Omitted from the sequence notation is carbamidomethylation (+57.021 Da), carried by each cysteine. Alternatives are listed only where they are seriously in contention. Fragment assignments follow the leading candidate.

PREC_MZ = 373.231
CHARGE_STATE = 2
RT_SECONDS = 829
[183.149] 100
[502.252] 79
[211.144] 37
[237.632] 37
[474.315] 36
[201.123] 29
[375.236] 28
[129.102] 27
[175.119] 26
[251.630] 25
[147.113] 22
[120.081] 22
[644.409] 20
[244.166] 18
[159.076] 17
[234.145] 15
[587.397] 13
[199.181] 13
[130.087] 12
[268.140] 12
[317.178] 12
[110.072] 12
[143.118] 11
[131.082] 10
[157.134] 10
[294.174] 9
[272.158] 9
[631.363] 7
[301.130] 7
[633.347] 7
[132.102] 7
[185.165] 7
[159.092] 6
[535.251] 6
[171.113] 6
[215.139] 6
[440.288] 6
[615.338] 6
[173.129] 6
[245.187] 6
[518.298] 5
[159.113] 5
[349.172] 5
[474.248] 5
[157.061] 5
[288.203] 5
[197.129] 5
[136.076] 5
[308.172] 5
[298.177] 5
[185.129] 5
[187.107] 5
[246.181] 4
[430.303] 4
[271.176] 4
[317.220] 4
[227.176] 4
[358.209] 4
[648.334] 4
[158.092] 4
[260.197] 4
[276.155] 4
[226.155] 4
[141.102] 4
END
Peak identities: 175.119 (y1); 288.203 (y2); 375.236 (y3); 644.409 (y6); 159.076 (b2); 272.158 (b3); 158.092 (y1-NH3); 271.176 (y2-NH3); 358.209 (y3-NH3); 131.082 (a2); 244.166 (a3)
Peptide call: TGLVSIR
Conf.: 99%
Modified residues: none
Theoretical neutral mass: 744.4494 Da
Matched intensity: 17%
Bonds covered: 6 of 6
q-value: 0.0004
Species: Saccharomyces cerevisiae
Peptide ends: one end was not made by the enzyme
Order taken from the database: none

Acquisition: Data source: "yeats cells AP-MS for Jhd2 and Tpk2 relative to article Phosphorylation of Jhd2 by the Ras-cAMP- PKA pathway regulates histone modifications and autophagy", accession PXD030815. This sample is of Saccharomyces cerevisiae origin. The study asks how glucose availability, via the Ras-cAMP-PKA pathway, regulates histone H3K4 trimethylation through phosphorylation of the demethylase Jhd2 by the PKA subunit Tpk2. Affinity purification-mass spectrometry of tagged Jhd2 and Tpk2 from yeast was used to find interacting proteins and to map Jhd2 phosphorylation sites (S321, S340). Experimental condition: material: affinity-purified protein complexes from cell lysate; medium: YPD rich medium; time: grown to OD600 1.0; extract: anti-FLAG or IgG bead affinity purification, on-bead trypsin digest. The enzyme used for digestion was trypsin. Spectra were acquired by HCD fragmentation; the instrument was Q Exactive HF.